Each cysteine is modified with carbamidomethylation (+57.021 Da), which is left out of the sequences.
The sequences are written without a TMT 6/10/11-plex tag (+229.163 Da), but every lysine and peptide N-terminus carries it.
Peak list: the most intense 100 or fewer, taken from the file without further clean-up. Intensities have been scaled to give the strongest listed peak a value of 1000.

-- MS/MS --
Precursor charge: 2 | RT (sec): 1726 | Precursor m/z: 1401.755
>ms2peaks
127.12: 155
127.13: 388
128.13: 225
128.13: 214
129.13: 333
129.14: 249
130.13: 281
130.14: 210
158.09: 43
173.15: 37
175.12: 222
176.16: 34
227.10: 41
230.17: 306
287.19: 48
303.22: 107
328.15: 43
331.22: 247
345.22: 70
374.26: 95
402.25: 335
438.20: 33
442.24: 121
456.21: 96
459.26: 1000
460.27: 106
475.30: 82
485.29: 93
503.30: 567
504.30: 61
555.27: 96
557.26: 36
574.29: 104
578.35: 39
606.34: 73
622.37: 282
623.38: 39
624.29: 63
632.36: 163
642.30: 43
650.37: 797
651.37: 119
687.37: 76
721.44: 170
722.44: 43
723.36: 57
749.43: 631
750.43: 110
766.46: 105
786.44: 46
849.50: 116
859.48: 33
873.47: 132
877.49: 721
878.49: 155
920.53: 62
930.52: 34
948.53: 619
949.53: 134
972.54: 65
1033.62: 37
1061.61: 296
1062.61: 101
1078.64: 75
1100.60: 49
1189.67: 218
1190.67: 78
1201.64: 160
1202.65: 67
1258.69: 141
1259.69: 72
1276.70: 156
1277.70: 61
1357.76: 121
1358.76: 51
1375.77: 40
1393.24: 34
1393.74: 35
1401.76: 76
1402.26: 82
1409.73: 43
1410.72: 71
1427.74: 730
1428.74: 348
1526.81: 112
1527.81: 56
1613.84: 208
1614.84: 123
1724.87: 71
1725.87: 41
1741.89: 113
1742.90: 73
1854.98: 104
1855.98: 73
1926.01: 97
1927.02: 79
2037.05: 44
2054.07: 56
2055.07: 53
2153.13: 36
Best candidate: TATFVQALQSVPETQVSVLDNGLR
Certainty: 99%
Lower-ranked matches: none in contention
Formula: C120[13C]4H205N32[15N]O40
Share of listed intensity explained: 96%
Stretches of unproven order: P12-E13, G22-L23
Fragment matches: 127.12 [reporter ion]; 127.13 [reporter ion]; 128.13 [reporter ion]; 128.13 [reporter ion]; 129.13 [reporter ion]; 129.14 [reporter ion]; 130.13 [reporter ion]; 130.14 [reporter ion]; 158.09 [y(1)-NH3]; 175.12 [y(1)]; 227.10 [PE internal]; 230.17 [cleaved tag]; 303.22 [a(1)]; 328.15 [PET internal]; 331.22 [b(1)]; 345.22 [y(3)]; 374.26 [a(2)]; 402.25 [b(2)]; 442.24 [y(4)-NH3]; 456.21 [PETQ internal]; 459.26 [y(4)]; 460.27 [y(4) isotope]; 475.30 [a(3)]; 485.29 [b(3)-H2O]; 503.30 [b(3)]; 504.30 [b(3) isotope]; 555.27 [PETQV internal]; 557.26 [y(5)-NH3]; 574.29 [y(5)]; 622.37 [a(4)]; 623.38 [a(4) isotope]; 632.36 [b(4)-H2O]; 642.30 [PETQVS internal]; 650.37 [b(4)]; 651.37 [b(4) isotope]; 687.37 [y(6)]; 721.44 [a(5)]; 722.44 [a(5) isotope]; 749.43 [b(5)]; 750.43 [b(5) isotope]; 786.44 [y(7)]; 849.50 [a(6)]; 859.48 [b(6)-H2O]; 873.47 [y(8)]; 877.49 [b(6)]; 878.49 [b(6) isotope]; 920.53 [a(7)]; 930.52 [b(7)-H2O]; 948.53 [b(7)]; 949.53 [b(7) isotope]; 972.54 [y(9)]; 1033.62 [a(8)]; 1061.61 [b(8)]; 1062.61 [b(8) isotope]; 1100.60 [y(10)]; 1189.67 [b(9)]; 1190.67 [b(9) isotope]; 1201.64 [y(11)]; 1202.65 [y(11) isotope]; 1258.69 [b(10)-H2O]; 1259.69 [b(10)-H2O isotope]; 1276.70 [b(10)]; 1277.70 [b(10) isotope]; 1357.76 [b(11)-H2O]; 1358.76 [b(11)-H2O isotope]; 1375.77 [b(11)]; 1401.76 [precursor 2+]; 1402.26 [precursor 2+ isotope]; 1409.73 [y(13)-H2O]; 1410.72 [y(13)-NH3]; 1427.74 [y(13)]; 1428.74 [y(13) isotope]; 1526.81 [y(14)]; 1527.81 [y(14) isotope]; 1613.84 [y(15)]; 1614.84 [y(15) isotope]; 1724.87 [y(16)-NH3]; 1725.87 [y(16)-NH3 isotope]; 1741.89 [y(16)]; 1742.90 [y(16) isotope]; 1854.98 [y(17)]; 1855.98 [y(17) isotope]; 1926.01 [y(18)]; 1927.02 [y(18) isotope]; 2037.05 [y(19)-NH3]; 2054.07 [y(19)]; 2055.07 [y(19) isotope]; 2153.13 [y(20)]

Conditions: The sample was digested using trypsin. Fragmentation type: HCD.